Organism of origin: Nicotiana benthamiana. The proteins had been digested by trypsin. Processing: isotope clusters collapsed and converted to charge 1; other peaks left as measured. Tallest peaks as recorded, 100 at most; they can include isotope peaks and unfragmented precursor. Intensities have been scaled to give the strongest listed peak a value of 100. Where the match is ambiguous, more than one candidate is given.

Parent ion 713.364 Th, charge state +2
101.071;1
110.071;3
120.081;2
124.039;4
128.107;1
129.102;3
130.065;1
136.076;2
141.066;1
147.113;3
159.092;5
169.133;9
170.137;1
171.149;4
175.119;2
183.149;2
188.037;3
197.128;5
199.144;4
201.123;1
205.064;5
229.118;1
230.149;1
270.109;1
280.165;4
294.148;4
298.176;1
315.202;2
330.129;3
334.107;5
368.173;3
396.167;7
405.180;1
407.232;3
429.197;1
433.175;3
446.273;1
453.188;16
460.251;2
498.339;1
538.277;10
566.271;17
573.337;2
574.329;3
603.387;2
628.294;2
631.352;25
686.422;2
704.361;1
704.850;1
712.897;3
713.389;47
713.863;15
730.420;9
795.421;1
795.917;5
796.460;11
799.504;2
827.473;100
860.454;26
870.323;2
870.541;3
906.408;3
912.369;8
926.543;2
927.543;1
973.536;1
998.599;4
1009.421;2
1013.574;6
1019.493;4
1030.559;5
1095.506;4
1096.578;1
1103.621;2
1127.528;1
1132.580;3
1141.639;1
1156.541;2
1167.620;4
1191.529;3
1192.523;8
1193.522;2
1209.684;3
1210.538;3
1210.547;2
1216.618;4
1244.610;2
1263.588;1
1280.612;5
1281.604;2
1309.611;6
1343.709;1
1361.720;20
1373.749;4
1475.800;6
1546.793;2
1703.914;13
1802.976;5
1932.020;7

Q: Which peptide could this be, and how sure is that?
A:
* [Gln->pyro-Glu]-QFHGIPNEILM[Oxidation]K | 99%

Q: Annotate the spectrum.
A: 147.113 y1 | 294.148 y2 | 407.232 y3 | 860.454 y7 | 973.536 y8 | 1030.559 y9 | 1167.620 y10 | 396.167 b3 | 453.188 b4 | 566.271 b5 | 906.408 b8 | 1019.493 b9 | 1132.580 b10 | 129.102 y1-H2O | 230.149 y2-CH4SO | 631.352 y5-H2O | 796.460 y7-CH4SO | 1103.621 y10-CH4SO | 368.173 a3 | 538.277 a5 | 704.361 parent-H2O++ | 704.850 parent-NH3++ | 101.071 imm Q | 110.071 imm H | 120.081 imm F